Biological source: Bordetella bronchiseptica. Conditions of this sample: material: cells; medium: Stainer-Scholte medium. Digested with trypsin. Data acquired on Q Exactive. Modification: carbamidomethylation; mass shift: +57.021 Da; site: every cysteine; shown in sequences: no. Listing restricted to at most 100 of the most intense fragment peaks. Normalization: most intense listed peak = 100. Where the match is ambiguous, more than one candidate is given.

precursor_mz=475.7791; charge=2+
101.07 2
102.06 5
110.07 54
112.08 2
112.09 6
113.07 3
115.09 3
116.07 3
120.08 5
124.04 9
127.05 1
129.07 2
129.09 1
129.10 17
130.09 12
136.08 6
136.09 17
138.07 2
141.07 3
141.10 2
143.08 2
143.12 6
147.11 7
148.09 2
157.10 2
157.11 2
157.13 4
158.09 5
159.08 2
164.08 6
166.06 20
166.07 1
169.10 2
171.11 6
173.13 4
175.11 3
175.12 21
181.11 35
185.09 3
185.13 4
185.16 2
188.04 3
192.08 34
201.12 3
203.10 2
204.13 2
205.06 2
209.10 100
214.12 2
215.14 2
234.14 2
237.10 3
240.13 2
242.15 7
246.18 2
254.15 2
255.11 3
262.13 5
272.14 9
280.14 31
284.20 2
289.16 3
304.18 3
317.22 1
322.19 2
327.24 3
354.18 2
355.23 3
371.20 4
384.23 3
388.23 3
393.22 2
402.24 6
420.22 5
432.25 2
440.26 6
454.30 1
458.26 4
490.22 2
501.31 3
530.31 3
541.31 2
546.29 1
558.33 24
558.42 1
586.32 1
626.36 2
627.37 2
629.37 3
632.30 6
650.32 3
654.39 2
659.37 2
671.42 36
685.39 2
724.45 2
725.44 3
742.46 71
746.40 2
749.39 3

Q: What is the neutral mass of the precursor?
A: Result 949.544 Da; calc: (m/z − 1.00728) × 2.

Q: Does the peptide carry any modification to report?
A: No, there is none to report.

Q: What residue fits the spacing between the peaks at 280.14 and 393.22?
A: The gap equals 113.08 and corresponds to leucine or isoleucine (L/I), which has a residue mass of 113.08.

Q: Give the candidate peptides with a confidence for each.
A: AHALGLVNR
Confidence: 0.99

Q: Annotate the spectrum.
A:
| m/z | ion |
|---|---|
| 209.10 | b2 |
| 742.46 | y7 |
| 110.07 | Imm-H |
| 671.42 | y6 |
| 181.11 | a2 |
| 280.14 | b3 |
| 558.33 | y5 |
| 175.12 | y1 |
| 272.14 | y2-NH3 |
| 242.15 | internal ALG |
| 440.26 | y8^2 |
| 171.11 | internal LG |
| 112.09 | Imm-R-NH3 |
| 143.12 | internal LG-CO |
| 158.09 | y1-NH3 |
| 262.13 | b3-H2O |
| 185.13 | internal AL |
| 157.13 | internal AL-CO |
| 371.20 | y3-NH3 |
| 388.23 | y3 |
| 725.44 | y7-NH3 |
| 289.16 | y2 |
| 355.23 | internal ALGL |
| 501.31 | y4 |
| 284.20 | internal LGL |
| 541.31 | y5-NH3 |
| 654.39 | y6-NH3 |
| 157.11 | y1-H2O |
| 214.12 | internal VN |
| 322.19 | internal HAL |
| 393.22 | b4 |

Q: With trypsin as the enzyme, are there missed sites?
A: No missed sites.